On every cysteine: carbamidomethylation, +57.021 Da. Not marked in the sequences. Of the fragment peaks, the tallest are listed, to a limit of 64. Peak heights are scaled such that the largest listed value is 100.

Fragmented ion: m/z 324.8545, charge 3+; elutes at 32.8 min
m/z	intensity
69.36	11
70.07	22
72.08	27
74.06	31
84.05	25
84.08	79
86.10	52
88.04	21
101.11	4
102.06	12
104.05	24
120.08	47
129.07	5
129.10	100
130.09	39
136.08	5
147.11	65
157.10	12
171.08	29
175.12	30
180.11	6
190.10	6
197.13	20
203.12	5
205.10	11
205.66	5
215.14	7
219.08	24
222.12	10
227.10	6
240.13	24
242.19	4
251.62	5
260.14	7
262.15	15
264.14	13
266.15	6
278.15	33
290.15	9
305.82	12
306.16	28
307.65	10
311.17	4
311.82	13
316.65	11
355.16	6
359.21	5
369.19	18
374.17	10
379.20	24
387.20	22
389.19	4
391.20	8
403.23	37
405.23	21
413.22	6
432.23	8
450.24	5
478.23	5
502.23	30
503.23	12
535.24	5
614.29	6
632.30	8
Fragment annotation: 84.08: imm. K-17 | 86.10: imm. L/I | 175.12: y1 | 72.08: imm. V | 84.05: imm. E-18 | 70.07: imm. P | 262.15: y2 | 102.06: imm. E | 316.65: y6^2+ | 374.17: y3-17 | 307.65: y6-18^2+ | 391.20: y3 | 632.30: y6 | 614.29: y6-18 | 478.23: y4 | 535.24: y5 | 101.11: imm. K | 242.19: b2
Hits: {"LKVPGSESR": "confident, 99%"}
Elemental formula: C41H73N13O14 | Monoisotopic mass: 971.5400 Da | Error: +1.7 ppm | Explained intensity: 28% | Backbone bonds with an ion: 7 of 8 | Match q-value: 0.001 | From protein: Transport and Golgi organization protein 1 homolog (Mia3, Q8BI84) | Location: 241-249 | Measured neutral mass: 971.542 Da

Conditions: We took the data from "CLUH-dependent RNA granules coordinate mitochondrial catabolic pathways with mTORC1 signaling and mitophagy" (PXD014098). The material is from Mus musculus. Conditions of this sample: material: primary hepatocytes; genotype: liver-specific Cluh knockout. The peptides come from proteins digested with trypsin. Acquisition details: instrument Q Exactive, fragmentation HCD.